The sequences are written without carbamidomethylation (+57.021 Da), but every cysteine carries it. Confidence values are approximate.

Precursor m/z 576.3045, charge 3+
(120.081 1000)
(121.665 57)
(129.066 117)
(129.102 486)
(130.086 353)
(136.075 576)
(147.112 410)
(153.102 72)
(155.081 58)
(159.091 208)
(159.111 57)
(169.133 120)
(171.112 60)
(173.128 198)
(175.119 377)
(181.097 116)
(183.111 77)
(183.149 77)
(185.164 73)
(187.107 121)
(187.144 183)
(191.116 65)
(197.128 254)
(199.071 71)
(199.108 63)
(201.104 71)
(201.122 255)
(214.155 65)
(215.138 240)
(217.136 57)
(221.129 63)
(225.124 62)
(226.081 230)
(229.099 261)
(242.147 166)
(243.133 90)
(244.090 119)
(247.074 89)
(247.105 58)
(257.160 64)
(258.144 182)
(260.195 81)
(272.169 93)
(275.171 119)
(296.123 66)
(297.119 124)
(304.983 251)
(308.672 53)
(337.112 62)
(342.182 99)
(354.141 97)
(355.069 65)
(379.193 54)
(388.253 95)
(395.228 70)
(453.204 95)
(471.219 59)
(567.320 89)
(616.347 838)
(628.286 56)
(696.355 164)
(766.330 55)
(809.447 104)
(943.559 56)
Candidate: ENAGVDPTLTIPMIQK [fairly confident, 90%]
Cleavages seen: 7 of 15
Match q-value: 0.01
From protein: G-patch domain and KOW motifs-containing protein (Gpkow, Q56A08)
Residues: 120-135
Protein's organism: Mus musculus
Precursor neutral mass: 1725.892 Da
Order not shown by the fragments: E1-N2, A3-V5, D6-T8, L9-I11, P12-M13
Peak identities: 129.102: y1-H2O | 130.086: y1-NH3 | 147.112: y1 | 226.081: b2-H2O | 244.090: b2 | 257.160: y2-H2O | 258.144: y2-NH3 | 275.171: y2 | 297.119: b3-H2O | 308.672: y5(2+) | 342.182: int(IPM) | 354.141: b4-H2O | 388.253: y3 | 453.204: b5-H2O | 471.219: b5 | 616.347: y5 | 766.330: b8-H2O | 943.559: y8

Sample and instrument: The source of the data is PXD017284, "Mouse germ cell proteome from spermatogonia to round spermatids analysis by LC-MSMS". Material from Mus musculus was analysed. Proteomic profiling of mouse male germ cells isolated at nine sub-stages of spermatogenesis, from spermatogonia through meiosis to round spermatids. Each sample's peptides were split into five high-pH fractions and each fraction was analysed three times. For digestion, trypsin was used. Fragmentation: HCD; instrument: Q Exactive HF.